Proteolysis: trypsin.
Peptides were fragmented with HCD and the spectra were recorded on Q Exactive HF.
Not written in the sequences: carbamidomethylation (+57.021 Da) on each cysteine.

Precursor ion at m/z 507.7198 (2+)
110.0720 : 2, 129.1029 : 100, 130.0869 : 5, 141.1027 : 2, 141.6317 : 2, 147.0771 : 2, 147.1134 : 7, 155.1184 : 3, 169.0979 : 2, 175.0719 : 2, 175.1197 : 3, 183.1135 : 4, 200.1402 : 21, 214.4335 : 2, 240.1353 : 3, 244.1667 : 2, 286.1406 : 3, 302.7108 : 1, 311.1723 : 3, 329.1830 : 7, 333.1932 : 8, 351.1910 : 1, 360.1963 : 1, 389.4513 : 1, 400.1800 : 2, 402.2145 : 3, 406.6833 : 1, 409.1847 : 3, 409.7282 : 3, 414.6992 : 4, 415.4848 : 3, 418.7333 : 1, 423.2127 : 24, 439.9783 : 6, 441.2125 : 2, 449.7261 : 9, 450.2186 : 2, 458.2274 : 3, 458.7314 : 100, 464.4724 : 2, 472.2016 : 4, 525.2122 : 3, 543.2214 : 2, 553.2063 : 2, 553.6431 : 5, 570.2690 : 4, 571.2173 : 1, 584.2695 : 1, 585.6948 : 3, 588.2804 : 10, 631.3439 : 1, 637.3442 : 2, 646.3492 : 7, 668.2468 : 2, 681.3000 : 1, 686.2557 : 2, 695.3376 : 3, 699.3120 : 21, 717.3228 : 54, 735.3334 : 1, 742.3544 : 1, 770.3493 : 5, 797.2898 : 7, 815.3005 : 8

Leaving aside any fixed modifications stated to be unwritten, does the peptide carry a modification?
Yes, the peptide is modified: phosphorylation on S6.

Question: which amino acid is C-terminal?
K, lysine.

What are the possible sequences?
AKEEGS[+79.9663]WK [secure]

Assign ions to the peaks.
y1-H2O at 129.1029, y1-NH3 at 130.0869, y1 at 147.1134, b2-NH3 at 183.1135, b2 at 200.1402, b3-H2O at 311.1723, b3 at 329.1830, y2 at 333.1932, y3-H3PO4 at 402.2145, y7-H3PO4++ at 423.2127, b4 at 458.2274, precursor-H3PO4++ at 458.7314, y7++ at 472.2016, b6-H3PO4 at 584.2695, y5-H3PO4 at 588.2804, y5-H2O at 668.2468, y5 at 686.2557, y6-H3PO4 at 717.3228, b7-H3PO4 at 770.3493, y6-H2O at 797.2898, y6 at 815.3005